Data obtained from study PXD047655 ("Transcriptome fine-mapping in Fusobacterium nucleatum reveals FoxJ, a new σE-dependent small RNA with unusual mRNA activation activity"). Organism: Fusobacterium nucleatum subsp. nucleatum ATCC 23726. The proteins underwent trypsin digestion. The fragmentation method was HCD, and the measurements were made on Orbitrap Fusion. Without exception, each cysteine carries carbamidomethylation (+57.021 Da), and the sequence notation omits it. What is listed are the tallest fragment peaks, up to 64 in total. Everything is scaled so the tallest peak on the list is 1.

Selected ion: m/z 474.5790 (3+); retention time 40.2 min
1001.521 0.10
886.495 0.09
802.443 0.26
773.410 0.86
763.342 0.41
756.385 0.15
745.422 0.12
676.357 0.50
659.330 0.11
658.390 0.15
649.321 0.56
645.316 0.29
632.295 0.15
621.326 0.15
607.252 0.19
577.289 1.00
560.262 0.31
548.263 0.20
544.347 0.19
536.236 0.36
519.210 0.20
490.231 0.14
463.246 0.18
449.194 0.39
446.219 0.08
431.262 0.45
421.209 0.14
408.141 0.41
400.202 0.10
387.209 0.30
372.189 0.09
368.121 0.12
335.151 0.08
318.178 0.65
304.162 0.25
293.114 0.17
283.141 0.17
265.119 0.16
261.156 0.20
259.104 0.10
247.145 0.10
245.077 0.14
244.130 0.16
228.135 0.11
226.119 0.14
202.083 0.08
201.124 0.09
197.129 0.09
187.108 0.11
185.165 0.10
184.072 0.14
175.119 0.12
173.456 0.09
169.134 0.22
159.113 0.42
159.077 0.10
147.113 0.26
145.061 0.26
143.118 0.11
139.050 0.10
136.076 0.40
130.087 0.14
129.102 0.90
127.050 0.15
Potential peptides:
1. KYEDLPVNCRK (0.99)
PTMs: only the fixed ones | Molecular formula: C61H100N18O19S | Theoretical neutral mass: 1420.7133 Da | Precursor mass error: +1.3 ppm | Matched intensity: 49% | Cleavages seen: 8 of 10 | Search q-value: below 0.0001 | Protein match: Adenylosuccinate synthetase (purA, O68581) | Position in protein: 384-394 | Taxon: Fusobacterium nucleatum | Observed mass: 1420.715 Da
Explained peaks: 147.113 = y1 +K | 463.246 = y3 +CR | 577.289 = y4 +N | 676.357 = y5 +V | 773.410 = y6 +P | 387.209 = y6²⁺ | 886.495 = y7 +L | 1001.521 = y8 +D | 421.209 = b3 +KYE | 536.236 = b4 +D | 649.321 = b5 +L | 560.262 = b9²⁺ | 129.102 = y1-H2O | 130.087 = y1-NH3 | 446.219 = y3-NH3 | 659.330 = y5-NH3 | 756.385 = y6-NH3 | 519.210 = b4-NH3 | 632.295 = b5-NH3 | 621.326 = a5 | 408.141 = int YED | 136.076 = imm Y